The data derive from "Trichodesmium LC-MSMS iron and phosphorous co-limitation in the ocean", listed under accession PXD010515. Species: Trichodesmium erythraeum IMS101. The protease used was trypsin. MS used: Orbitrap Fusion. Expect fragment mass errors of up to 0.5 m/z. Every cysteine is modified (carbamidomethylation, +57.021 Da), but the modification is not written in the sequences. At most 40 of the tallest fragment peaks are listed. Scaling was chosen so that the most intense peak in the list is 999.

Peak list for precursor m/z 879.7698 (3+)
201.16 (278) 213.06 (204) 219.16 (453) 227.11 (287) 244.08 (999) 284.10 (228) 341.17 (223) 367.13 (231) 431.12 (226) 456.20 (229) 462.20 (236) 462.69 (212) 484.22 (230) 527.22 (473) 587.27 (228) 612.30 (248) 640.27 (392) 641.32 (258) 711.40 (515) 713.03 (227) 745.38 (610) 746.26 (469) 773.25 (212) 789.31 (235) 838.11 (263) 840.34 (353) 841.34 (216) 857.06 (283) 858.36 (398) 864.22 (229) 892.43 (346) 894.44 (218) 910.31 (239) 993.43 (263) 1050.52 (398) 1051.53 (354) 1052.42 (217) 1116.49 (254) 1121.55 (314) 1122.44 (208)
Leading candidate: FVPEGTAALAETEAEAGTFGTETLPK
ID confidence: 90%
Mods: none
Chemical formula: C117H181N27O42
Share of listed intensity explained: 35%
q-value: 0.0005
Stretches of unproven order: F1-A8, L9-E15, G20-T21, E22-L24, P25-K26
Ions assigned:
y2+ 244.08
y7+ 745.38
a2+ 219.16
y10+ 1050.52
y8+ 892.43
y11+ 1121.55
y2-NH3+ 227.11
y9+ 993.43
y5+ 587.27
b8+ 773.25
y11+ iso1 1122.44